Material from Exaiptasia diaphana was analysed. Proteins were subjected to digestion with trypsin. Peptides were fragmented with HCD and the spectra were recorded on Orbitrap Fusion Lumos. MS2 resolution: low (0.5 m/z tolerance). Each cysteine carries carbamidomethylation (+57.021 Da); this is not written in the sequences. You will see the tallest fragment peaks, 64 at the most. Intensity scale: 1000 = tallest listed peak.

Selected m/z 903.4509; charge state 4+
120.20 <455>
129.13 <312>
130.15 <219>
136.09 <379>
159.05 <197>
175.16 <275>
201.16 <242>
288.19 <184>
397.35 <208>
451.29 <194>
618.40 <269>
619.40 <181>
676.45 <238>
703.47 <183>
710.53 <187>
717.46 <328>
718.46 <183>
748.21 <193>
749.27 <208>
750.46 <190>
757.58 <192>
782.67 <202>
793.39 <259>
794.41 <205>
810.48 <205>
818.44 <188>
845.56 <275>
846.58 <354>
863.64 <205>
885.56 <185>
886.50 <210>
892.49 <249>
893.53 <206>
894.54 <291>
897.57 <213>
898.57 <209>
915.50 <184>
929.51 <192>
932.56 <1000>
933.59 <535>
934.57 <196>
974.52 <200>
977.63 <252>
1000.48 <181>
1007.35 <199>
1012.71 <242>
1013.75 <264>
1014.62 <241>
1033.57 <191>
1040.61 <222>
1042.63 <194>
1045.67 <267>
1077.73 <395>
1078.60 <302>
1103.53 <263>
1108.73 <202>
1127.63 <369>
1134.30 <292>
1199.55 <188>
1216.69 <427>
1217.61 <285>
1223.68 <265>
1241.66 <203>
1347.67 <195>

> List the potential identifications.
1. SPGSDKEIDIYDKYLTQAEIQGNISQVNDTIR [0.99]

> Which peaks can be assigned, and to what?
imm(Y) 136.09, y1 175.16, y2 288.19, y5 618.40, y6 717.46, y6 iso1 718.46, b22+++ 818.44, y7 845.56, y8-NH3 915.50, b9 929.51, y8 932.56, y8 iso1 933.59, b17++ 977.63, y18++ 1000.48, b10 1042.63, y9 1045.67, b19++ 1077.73, b20++ 1134.30, y11 1216.69, y11 iso1 1217.61

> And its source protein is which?
Ras GTPase-activating-like protein IQGAP1 (A0A913Y8R9), residues 282 to 313 (not unique: other genes encoding it, 3).